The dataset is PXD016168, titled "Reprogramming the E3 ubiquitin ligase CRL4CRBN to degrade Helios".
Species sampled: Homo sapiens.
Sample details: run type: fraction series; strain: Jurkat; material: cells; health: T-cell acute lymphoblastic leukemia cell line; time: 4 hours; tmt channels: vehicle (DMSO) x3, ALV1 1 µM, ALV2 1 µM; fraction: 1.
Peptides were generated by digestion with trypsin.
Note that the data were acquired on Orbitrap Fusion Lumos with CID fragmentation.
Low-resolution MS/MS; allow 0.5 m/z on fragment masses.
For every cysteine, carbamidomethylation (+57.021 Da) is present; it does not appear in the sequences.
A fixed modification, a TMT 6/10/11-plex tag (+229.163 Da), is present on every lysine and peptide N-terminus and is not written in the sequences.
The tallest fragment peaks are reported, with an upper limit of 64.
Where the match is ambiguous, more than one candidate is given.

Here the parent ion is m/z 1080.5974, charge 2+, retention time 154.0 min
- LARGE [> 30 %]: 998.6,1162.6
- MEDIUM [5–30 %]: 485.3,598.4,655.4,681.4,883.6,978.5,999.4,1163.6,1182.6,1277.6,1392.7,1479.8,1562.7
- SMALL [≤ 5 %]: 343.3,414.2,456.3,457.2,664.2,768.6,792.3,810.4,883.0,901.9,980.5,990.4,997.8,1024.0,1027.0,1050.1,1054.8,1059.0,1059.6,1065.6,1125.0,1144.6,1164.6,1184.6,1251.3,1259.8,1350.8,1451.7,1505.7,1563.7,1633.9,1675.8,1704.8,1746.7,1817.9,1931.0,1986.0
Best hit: LAALGLDDPSPAEPGAPALR
Est. probability: 99%
Modifications: only the fixed ones
Monoisotopic mass: 2159.1789 Da
Matched intensity: 92%
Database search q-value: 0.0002
Source protein: RNA-binding E3 ubiquitin-protein ligase MEX3C (MEX3C, Q5U5Q3)
Protein positions: 52-71
Protein's organism: Homo sapiens
Observed mass: 2159.180 Da
Order not fixed by the main ion series: P9-S10, P11-A12, P14-A16, P17-L19
Assigned peaks:
343.3 b1
414.2 b2
456.3 y4
485.3 b3
598.4 b4
655.4 b5
681.4 y7
768.6 b6
810.4 y8
883.6 b7
978.5 y10
980.5 b8-H2O
998.6 b8
999.4 b8+i
1144.6 y12-H2O
1162.6 y12
1163.6 y12+i
1182.6 b10
1277.6 y13
1350.8 b12
1392.7 y14
1479.8 b13
1505.7 y15
1562.7 y16
1563.7 y16+i
1675.8 y17
1704.8 b16
1746.7 y18
1817.9 y19
1986.0 b19